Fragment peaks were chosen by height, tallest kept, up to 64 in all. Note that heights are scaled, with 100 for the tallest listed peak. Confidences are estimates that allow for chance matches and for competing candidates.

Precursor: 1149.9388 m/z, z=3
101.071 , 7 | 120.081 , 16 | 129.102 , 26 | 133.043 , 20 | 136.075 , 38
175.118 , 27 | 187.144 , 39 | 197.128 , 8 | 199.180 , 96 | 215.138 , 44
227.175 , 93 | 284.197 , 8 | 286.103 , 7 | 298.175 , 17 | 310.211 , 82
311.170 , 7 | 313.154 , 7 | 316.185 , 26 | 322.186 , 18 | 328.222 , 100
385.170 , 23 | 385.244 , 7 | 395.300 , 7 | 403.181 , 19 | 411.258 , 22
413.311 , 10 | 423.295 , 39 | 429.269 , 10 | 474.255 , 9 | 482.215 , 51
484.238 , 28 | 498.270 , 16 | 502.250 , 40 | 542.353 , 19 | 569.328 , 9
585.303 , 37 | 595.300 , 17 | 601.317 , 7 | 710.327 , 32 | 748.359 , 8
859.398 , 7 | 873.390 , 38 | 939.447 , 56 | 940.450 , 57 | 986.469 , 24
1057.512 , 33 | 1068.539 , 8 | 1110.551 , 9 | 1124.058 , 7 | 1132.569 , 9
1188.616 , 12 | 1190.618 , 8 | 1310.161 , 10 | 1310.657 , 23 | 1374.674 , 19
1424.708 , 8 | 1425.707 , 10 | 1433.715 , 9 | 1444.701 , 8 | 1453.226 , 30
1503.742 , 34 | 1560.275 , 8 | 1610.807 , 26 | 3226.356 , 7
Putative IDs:
  IITITGTQDQIQNAQYLLQNSVKQYSGKFF as its M+1 isotope [high]
PTMs: none | Molecular formula: C156H244N40O48 | Explained intensity: 56% | Backbone bonds with an ion: 12 of 29 | Protein: Heterogeneous nuclear ribonucleoprotein K (HNRNPK, P61978) | Neutral mass: 3446.795 Da (M+1 peak) | Order not fixed by the main ion series: T7-Q8, D9-Q10, I11-N20, S21-Q24, G27-K28
Marked peaks: 328.222 = b(3) | 199.180 = a(2) | 227.175 = b(2) | 310.211 = b(3)-H2O | 215.138 = IT internal | 187.144 = IT-CO internal | 423.295 = b(4)-H2O | 136.075 = Imm-Y | 585.303 = y(5) | 1503.742 = y(26) 2+ | 1453.226 = y(25) 2+ | 316.185 = TIT internal | 1610.807 = y(28) 2+ | 1310.657 = y(22) 2+ isotope | 542.353 = b(5) | 298.175 = TIT-H2O internal | 120.081 = Imm-F | 498.270 = y(4) | 1188.616 = y(20) 2+ | 429.269 = ITIT internal | 1310.161 = y(22) 2+ | 1424.708 = y(24) 2+ | 197.128 = IT-H2O internal | 1444.701 = y(25)-NH3 2+ | 748.359 = y(6) | 1560.275 = y(27) 2+ | 1190.618 = y(10) | 101.071 = Imm-Q | 313.154 = y(2) | 859.398 = y(7)-NH3

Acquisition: Origin (species): Homo sapiens. Recorded for this sample: method: strong cation exchange fractionation; extract: strong cation exchange peptide fraction; fraction: SCX fraction X. Precursors were fragmented using HCD.